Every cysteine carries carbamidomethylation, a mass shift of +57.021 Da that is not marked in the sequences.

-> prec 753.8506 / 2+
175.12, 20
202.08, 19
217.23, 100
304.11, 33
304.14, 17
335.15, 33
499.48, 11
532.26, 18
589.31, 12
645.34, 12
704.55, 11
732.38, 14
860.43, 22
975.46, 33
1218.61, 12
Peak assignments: 175.12 (y1), 202.08 (b2), 532.26 (y4), 645.34 (y5), 732.38 (y6), 860.43 (y7), 975.46 (y8), 1218.61 (y10)
Possible identities:
1) NSSDKDQSLGNWR (prob. 99%)
Formula: C61H95N21O24
Calculated mass: 1505.6859 Da
Error: +0.5 ppm
Share of listed intensity explained: 41%
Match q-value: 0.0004
From protein: Lamin-B2 (LMNB2, F1MJI7)
Taxon: Bos taurus
Order not fixed by the main ion series: N1-S2, D4-K5, G10-W12

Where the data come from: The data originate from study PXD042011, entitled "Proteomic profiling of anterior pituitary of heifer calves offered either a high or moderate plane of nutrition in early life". Derived from Bos taurus. The sample: material: anterior pituitary; time: 21 weeks of age. Protein digestion was performed with trypsin. Mass spectrometer: Q Exactive HF. Fragmentation method: HCD.